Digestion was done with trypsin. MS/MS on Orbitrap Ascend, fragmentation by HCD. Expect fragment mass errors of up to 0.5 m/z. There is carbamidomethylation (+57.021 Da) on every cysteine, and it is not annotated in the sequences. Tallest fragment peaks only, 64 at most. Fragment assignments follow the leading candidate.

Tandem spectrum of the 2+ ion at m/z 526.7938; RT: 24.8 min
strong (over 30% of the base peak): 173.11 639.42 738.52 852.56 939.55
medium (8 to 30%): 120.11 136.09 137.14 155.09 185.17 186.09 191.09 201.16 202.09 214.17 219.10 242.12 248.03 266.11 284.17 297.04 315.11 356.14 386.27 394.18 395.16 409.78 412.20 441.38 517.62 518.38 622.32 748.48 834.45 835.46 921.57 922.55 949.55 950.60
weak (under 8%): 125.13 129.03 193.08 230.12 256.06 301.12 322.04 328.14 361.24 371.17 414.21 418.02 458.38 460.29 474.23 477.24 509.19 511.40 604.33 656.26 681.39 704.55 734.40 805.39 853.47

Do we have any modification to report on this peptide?
Yes. To report: a heavy SILAC label on K9.

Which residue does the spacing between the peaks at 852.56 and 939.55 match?
Difference 86.99, in line with serine (S) (residue mass 87.03).

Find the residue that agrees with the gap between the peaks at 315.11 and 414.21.
The gap comes to 99.10. The residue that fits is valine (V), residue mass 99.07.

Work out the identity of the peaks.
y1 +K[Label:13C(6)15N(2)] at 155.09 | y2 +E at 284.17 | y3 +Q at 412.20 | y5 +NL at 639.42 | y6 +V at 738.52 | y7 +N at 852.56 | y8 +S at 939.55 | b2 +LS at 201.16 | b3 +N at 315.11 | b4 +V at 414.21 | y1-H2O at 137.14 | y2-H2O at 266.11 | y3-H2O at 394.18 | y3-NH3 at 395.16 | y5-NH3 at 622.32 | y7-H2O at 834.45 | y7-NH3 at 835.46 | y8-H2O at 921.57 | y8-NH3 at 922.55 | b3-H2O at 297.04 | b5-NH3 at 511.40 | a2 at 173.11 | y7 M+1 at 853.47

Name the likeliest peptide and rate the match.
- LSNVNLQEK[Label:13C(6)15N(2)] (99%)

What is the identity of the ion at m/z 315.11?
m/z 315.11 is identified as b3, representing the first 3 residues (LSN), charge 1+.

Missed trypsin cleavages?
Missed cleavages: none.